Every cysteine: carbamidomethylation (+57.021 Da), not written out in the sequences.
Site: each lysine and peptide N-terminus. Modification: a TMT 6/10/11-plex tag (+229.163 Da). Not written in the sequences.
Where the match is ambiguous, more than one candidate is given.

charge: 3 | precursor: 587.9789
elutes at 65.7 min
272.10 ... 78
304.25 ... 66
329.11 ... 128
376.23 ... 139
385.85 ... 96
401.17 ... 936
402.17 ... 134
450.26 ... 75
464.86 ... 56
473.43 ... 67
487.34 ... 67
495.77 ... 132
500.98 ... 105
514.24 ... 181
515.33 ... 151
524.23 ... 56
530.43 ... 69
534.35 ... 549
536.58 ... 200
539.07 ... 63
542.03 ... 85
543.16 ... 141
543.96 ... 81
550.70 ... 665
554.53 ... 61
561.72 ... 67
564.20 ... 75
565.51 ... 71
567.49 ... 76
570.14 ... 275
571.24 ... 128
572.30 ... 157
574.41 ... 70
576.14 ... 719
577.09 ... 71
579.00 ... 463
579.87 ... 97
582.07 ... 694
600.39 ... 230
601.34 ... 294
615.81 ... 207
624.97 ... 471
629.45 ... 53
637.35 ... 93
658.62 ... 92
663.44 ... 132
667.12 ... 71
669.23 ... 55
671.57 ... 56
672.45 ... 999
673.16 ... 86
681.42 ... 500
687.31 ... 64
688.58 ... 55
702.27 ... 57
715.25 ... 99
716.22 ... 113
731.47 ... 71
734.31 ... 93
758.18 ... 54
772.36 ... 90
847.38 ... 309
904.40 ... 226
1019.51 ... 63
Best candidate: GSLISTDSGNSLPER
Confidence: firm, 99%
Molecular formula: C70[13C]4H125N20[15N]O28
Monoisotopic mass: 1760.9107 Da
Mass error: +2.3 ppm
Cleavages seen: 9 of 14
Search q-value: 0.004
Protein match: Dedicator of cytokinesis protein 9 (DOCK9, Q9BZ29)
Protein's organism: Homo sapiens
Measured neutral mass: 1760.915 Da
Stretches of unproven order: G1-L3, T6-S8, E14-R15
Annotation: 304.25 [y2 +ER]; 401.17 [y3 +P]; 514.24 [y4 +L]; 601.34 [y5 +S]; 715.25 [y6 +N]; 772.36 [y7 +G]; 487.34 [b3 +GSL]; 600.39 [b4 +I]; 687.31 [b5 +S]; 495.77 [b8(2+) +TDS]; 524.23 [b9(2+) +G]; 624.97 [b11(2+) +NS]; 681.42 [b12(2+) +L]; 615.81 [b11-18(2+)]; 672.45 [b12-18(2+)]; 572.30 [b10-18(2+) or a4]; 402.17 [y3 M+1]

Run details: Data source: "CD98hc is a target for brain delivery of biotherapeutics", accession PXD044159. The sample was obtained from Homo sapiens. The peptides come from proteins digested with trypsin. Measured on Orbitrap Fusion (CID). The fragment scans are low resolution (about ±0.5 m/z).